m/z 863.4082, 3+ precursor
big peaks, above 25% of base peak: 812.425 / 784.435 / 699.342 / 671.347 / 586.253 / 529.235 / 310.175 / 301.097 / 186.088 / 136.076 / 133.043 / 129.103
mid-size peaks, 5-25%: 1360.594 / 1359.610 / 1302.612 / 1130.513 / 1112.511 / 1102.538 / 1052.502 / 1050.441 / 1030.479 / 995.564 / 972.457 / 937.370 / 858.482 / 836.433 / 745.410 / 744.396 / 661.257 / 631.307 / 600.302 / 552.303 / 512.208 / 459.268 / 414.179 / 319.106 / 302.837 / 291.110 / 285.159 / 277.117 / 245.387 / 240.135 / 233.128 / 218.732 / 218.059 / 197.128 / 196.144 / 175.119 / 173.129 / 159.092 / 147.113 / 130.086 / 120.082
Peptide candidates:
1. RGEADGLIC[Carbamidomethyl]GTVGSYSEHFEIYK - 0.99
Mods: carbamidomethylation on C9; Calculated mass: 2587.2013 Da; Explained intensity: 71%; Cleavages seen: 13 of 22; Protein: NADP-dependent malic enzyme (maeB, B4EY66); Protein positions: 546-568
Labelled peaks: {"y1": 147.113, "y2": 310.175, "y4": 552.303, "y6": 836.433, "y8": 1052.502, "y10": 1302.612, "y11": 1359.610, "y18^2+": 1030.479, "b5": 529.235, "b6": 586.253, "b7": 699.342, "b8": 812.425, "b9": 972.457, "b11": 1130.513, "y1-18": 129.103, "y1-17": 130.086, "b5-17": 512.208, "b11-18": 1112.511, "a7": 671.347, "a8": 784.435, "int(C[Carbamidomethyl]G)": 218.059, "int(FE)": 277.117, "int(C[Carbamidomethyl]GT-18)": 301.097, "int(C[Carbamidomethyl]GT)": 319.106, "int(EHF)": 414.179, "immonium F": 120.082, "immonium C(cam)": 133.043, "immonium Y": 136.076}

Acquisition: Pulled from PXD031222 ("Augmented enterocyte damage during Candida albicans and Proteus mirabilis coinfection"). Species listed for the study: Candida albicans and Proteus mirabilis HI4320. Recorded for this sample: strain: HI4320; medium: KBM cell culture medium; treatment: none (unconditioned medium); time: 5 h. The peptides come from proteins digested with trypsin. Instrument of acquisition: Q Exactive HF.